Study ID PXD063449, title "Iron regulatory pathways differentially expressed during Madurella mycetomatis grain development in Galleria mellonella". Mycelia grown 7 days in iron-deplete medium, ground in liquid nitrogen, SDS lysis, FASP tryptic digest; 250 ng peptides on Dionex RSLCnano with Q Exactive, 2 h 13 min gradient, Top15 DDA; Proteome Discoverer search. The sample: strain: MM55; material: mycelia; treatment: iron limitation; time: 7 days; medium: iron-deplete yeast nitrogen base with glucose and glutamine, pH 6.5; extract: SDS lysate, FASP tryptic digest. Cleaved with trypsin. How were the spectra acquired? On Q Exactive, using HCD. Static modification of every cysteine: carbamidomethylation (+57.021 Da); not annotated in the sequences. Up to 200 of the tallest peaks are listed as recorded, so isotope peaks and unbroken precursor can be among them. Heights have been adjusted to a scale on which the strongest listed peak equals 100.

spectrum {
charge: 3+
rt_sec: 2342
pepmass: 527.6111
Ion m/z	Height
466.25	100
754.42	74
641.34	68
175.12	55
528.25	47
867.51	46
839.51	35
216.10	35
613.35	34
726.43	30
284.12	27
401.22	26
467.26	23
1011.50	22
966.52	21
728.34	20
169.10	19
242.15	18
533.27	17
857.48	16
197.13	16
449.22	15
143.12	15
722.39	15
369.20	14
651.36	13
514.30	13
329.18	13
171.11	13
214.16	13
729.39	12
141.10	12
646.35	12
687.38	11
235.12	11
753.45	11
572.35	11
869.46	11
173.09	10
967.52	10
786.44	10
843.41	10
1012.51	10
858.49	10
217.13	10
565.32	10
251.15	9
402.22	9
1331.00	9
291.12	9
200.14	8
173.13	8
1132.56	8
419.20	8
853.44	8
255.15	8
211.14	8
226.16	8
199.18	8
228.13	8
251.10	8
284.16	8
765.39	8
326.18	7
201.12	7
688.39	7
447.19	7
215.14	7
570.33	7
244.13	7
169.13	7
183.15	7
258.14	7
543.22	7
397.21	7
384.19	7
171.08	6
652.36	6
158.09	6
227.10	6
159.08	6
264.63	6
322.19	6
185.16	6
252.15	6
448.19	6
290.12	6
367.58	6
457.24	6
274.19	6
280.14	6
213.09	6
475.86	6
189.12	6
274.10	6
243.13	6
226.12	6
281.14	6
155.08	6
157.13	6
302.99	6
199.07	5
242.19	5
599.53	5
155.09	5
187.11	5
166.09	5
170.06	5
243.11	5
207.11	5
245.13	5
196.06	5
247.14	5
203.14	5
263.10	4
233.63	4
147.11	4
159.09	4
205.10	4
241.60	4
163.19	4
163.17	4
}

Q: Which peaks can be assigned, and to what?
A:
mz,ion
466.25,y4
175.12,y1
216.10,b2
284.12,PAD internal
467.26,y4 isotope
1011.50,y9
449.22,y4-NH3
369.20,y3
329.18,b3
843.41,y7
1012.51,y9 isotope
565.32,y5
853.44,b8
447.19,PADY internal
570.33,b5
397.21,LPAD internal
158.09,y1-NH3
457.24,b4
199.07,b2-NH3
233.63,y4++

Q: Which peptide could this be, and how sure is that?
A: TNIQLPADYVPGHR (99%)

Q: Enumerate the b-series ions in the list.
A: b2, b3, b4, b5 and b8.

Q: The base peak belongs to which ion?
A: At m/z 466.25: y4, corresponding to the last 4 residues (PGHR), charge 1+.

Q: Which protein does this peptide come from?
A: Oxidoreductase TDA3 (MMYC01_208535, A0A175W0Y2), residues 288 to 301.